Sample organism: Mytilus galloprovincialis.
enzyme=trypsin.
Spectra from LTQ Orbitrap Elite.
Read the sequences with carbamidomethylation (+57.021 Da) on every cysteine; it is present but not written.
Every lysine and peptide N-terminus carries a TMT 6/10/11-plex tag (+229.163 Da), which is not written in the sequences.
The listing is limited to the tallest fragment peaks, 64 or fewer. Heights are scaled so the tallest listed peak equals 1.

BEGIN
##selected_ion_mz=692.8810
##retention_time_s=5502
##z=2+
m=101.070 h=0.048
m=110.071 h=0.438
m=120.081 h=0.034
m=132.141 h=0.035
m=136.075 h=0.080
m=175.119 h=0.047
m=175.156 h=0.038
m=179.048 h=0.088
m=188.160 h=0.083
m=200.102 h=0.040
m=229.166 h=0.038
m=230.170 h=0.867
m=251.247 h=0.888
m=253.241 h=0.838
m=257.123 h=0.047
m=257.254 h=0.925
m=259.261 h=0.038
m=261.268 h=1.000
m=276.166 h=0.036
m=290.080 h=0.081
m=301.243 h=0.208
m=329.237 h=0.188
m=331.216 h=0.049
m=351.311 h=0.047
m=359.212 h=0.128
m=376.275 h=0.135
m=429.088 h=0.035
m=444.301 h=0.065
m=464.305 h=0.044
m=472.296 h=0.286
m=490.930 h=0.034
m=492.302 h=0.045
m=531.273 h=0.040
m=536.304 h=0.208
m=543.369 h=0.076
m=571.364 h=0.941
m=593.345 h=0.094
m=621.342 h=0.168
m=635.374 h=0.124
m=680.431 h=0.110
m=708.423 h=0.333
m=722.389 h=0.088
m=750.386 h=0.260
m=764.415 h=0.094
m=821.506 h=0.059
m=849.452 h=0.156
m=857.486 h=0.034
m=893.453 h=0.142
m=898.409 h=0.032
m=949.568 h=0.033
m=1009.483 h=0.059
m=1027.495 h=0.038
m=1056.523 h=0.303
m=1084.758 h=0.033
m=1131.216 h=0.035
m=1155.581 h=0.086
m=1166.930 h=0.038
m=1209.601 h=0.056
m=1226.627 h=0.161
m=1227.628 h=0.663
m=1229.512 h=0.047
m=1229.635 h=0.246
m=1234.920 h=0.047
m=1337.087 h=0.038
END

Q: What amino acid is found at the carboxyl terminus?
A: K, lysine.

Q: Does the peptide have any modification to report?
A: No, there is none to report.

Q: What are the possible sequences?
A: VYEEVCK, probability 0.99

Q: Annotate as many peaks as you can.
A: 136.075 (imm Y), 230.170 (whole tag), 301.243 (a_1), 329.237 (b_1), 376.275 (y_1), 464.305 (a_2), 492.302 (b_2), 536.304 (y_2), 593.345 (a_3), 621.342 (b_3), 635.374 (y_3), 722.389 (a_4), 750.386 (b_4), 764.415 (y_4), 849.452 (b_5), 893.453 (y_5), 1009.483 (b_6), 1056.523 (y_6)

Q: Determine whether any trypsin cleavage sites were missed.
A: The peptide contains none.

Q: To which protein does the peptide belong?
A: Formimidoyltransferase-cyclodeaminase (MGAL_10B006279, A0A8B6BG81), residues 267 to 273.